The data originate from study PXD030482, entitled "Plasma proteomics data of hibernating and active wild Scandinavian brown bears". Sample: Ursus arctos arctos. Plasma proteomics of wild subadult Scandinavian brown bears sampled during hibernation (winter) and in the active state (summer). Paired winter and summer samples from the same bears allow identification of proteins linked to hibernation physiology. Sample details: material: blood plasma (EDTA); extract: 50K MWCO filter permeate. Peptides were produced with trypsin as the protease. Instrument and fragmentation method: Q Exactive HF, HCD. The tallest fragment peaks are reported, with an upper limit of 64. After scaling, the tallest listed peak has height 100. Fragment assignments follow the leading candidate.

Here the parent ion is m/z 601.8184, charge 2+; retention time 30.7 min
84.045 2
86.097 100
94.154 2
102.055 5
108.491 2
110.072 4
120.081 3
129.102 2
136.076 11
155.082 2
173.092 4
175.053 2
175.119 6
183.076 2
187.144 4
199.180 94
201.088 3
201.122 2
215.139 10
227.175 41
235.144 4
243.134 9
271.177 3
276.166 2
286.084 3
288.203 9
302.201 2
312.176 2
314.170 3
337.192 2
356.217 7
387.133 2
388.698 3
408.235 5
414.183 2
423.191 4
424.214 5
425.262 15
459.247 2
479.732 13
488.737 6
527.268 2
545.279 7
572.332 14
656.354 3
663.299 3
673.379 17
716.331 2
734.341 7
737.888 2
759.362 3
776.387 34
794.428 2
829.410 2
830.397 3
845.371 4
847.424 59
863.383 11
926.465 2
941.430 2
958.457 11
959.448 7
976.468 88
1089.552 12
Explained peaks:
y2 +RL	288.203
y3 +H	425.262
y4 +F	572.332
y5 +T	673.379
y5 2+	337.192
y6 +C	776.387
y6 2+	388.698
y7 +A	847.424
y7 2+	424.214
y8 +E	976.468
y8 2+	488.737
y9 +L	1089.552
y9 2+	545.279
b2 +LL	227.175
b3 +E	356.217
y2-NH3	271.177
y3-NH3	408.235
y5-NH3	656.354
y6-NH3	759.362
y7-H2O	829.410
y7-NH3	830.397
y8-H2O	958.457
y8-NH3	959.448
y8-H2O 2+	479.732
b9-H2O 2+	527.268
a2	199.180
int(EA-CO)	173.092
int(AC)	175.053
int(EA-H2O)	183.076
int(EA)	201.088
int(LE-CO)	215.139
int(LE)	243.134
int(LEA)	314.170
E-H2O immonium	84.045
L/I immonium	86.097
E immonium	102.055
H immonium	110.072
F immonium	120.081
Likeliest peptide: LLEACTFHRL (prob. 99%)
Theoretical neutral mass: 1201.6278 Da
Mass error: -4.6 ppm
Intensity explained: 87%
Backbone bonds with an ion: 8 of 9
Precursor neutral mass: 1201.622 Da